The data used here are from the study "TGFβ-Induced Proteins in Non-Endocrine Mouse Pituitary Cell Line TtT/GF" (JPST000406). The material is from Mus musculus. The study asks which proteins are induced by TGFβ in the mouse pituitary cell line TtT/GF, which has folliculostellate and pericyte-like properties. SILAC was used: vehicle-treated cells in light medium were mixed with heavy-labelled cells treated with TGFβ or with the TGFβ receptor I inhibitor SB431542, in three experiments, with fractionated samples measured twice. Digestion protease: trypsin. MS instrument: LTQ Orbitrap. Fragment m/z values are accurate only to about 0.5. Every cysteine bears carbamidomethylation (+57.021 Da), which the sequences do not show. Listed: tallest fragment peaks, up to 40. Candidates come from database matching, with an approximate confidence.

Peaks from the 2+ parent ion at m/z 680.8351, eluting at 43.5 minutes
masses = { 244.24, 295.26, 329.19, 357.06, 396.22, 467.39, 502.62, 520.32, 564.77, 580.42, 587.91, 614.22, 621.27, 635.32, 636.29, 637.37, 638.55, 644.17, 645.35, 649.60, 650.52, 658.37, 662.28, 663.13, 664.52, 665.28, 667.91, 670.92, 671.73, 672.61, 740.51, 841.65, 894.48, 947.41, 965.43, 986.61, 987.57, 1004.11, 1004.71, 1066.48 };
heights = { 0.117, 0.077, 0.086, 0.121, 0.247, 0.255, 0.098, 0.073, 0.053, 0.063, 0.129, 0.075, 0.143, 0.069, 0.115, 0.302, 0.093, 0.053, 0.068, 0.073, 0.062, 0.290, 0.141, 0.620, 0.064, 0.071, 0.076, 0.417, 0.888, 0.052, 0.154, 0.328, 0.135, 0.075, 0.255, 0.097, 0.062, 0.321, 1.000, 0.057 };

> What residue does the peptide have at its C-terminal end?
Arginine, i.e. R.

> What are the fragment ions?
  295.26 y(2) +NR[Label:13C(6)]
  396.22 y(3) +T
  467.39 y(4) +A
  580.42 y(5) +I
  740.51 y(6) +C
  841.65 y(7) +T
  1004.71 y(8) +Y
  587.91 y(10)++ +GI
  244.24 b(3) +DAG
  357.06 b(4) +I
  520.32 b(5) +Y
  621.27 b(6) +T
  894.48 b(8) +CI
  965.43 b(9) +A
  1066.48 b(10) +T
  986.61 y(8)-H2O
  947.41 b(9)-H2O
  329.19 a(4)
  671.73 prec-H2O++

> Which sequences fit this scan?
DAGIYTCIATNR[Label:13C(6)] (high)